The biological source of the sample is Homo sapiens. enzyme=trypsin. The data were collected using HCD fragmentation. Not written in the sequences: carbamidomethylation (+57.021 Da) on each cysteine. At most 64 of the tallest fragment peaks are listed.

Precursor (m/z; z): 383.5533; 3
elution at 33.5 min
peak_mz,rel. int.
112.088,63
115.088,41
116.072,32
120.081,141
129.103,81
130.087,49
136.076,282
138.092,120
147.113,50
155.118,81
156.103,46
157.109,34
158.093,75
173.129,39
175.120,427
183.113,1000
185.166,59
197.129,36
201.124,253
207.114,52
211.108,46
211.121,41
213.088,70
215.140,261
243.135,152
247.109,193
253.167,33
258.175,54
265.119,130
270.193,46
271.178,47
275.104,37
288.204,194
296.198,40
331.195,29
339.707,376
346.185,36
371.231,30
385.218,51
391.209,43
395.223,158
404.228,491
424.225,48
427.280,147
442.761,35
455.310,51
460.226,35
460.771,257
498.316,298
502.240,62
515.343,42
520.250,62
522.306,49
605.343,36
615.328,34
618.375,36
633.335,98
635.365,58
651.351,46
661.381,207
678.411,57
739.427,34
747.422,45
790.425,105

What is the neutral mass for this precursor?
By the relation M = (m/z − 1.00728) × 3, M is 1147.638 Da.

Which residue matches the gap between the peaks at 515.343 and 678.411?
The interval measures 163.068 and matches tyrosine (Y), residue mass 163.063.

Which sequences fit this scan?
EVIEYARLR (prob. 99%)

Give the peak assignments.
y6^2 at 404.228, y1 at 175.120, y5^2 at 339.707, y4-NH3 at 498.316, imm Y at 136.076, internal IE-CO at 215.140, y7^2 at 460.771, a2 at 201.124, y5-NH3 at 661.381, y2 at 288.204, y6-H2O^2 at 395.223, internal IE at 243.135, y3-NH3 at 427.280, y6-NH3 at 790.425, y1-NH3 at 158.093, imm R-NH3 at 112.088, internal EYAR at 520.250, y5 at 678.411, y4^2 at 258.175, y2-NH3 at 271.178, b2-H2O at 211.108, y2-H2O at 270.193, internal YAR at 391.209, y4 at 515.343, y1-H2O at 157.109, y5-NH3^2 at 331.195

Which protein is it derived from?
Beta-hexosaminidase subunit alpha (HEXA, P06865), residues 241 to 249.

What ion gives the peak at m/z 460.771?
m/z 460.771 is y7^2: the last 7 residues (IEYARLR), charge 2+.

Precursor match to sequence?
The calculated m/z comes out at 383.5523, for an error of +2.7 ppm.

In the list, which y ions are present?
y1, y2, y4, y5, y6 and y7.